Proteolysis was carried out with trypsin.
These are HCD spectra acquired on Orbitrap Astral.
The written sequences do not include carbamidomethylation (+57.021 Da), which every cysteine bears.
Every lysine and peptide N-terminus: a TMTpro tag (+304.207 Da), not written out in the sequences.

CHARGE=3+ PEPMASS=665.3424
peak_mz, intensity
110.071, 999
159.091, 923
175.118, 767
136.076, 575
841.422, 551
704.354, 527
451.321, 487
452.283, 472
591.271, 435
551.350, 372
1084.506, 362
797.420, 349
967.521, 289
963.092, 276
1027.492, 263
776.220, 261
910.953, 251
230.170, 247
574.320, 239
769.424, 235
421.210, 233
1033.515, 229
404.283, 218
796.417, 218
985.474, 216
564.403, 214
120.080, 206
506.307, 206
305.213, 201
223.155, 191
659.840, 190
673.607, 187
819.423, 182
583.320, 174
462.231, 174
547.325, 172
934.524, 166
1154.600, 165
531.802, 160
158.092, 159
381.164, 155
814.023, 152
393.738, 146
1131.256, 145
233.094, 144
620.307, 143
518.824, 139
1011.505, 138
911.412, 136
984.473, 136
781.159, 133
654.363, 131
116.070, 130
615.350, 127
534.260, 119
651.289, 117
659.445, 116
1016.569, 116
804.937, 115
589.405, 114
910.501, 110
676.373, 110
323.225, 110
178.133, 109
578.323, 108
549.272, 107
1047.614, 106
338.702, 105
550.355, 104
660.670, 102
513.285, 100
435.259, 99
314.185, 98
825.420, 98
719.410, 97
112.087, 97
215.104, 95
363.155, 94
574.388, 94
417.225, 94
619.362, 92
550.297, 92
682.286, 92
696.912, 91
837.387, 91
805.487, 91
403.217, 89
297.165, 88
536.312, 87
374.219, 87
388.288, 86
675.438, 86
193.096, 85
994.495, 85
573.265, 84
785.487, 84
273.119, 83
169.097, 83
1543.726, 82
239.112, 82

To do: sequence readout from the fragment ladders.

Given a precursor m/z of 665.3424 and a charge of 3+, the neutral mass equals 1993.005 Da.

Start at 19.018 (water plus a proton) and follow the y series from the C-terminus:
y1 175.118: +156.100 = R
y? 462.231: +287.113 = a gap (could be T + W, in either order)
y? 591.271: +129.040 = E
y? 704.354: +113.083 = L/I
y? 841.422: +137.068 = H
y? 1027.492: +186.070 = W
y? 1084.506: +57.014 = G
From the last y ion up to MH+: 909.51 = a gap that this step does not resolve

b series, N-terminal residue first, counted from a proton (1.007):
b1 452.283: +451.276 = F with the terminal +304.21
b2 551.350: +99.067 = V
b4 797.420: +246.070 = a gap (could be D + M, in either order)
b5 910.501: +113.081 = L/I
b6 967.521: +57.020 = G

That gives FV[246.070 Da]LGWHLE[287.113 Da]R; these steps do not settle the rest. L = Leu or Ile.

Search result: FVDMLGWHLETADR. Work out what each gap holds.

Gap 246.070 -> DM (246.067)
Gap 287.113 -> TAD (287.112)
The whole peptide comes to 1993.005 Da, against 1993.005 measured.

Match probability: 99%
What each peak is: 110.071 is imm(H); 112.087 is imm(R-17); 120.080 is imm(F); 158.092 is y1-17; 159.091 is imm(W); 175.118 is y1; 273.119 is y2-17; 305.213 is cleaved tag; 381.164 is internal GWH; 421.210 is y7^2; 452.283 is b1; 462.231 is y4; 551.350 is b2; 573.265 is y5-18; 591.271 is y5; 704.354 is y6; 769.424 is a4; 797.420 is b4; 841.422 is y7; 910.501 is b5; 967.521 is b6; 1027.492 is y8; 1084.506 is y9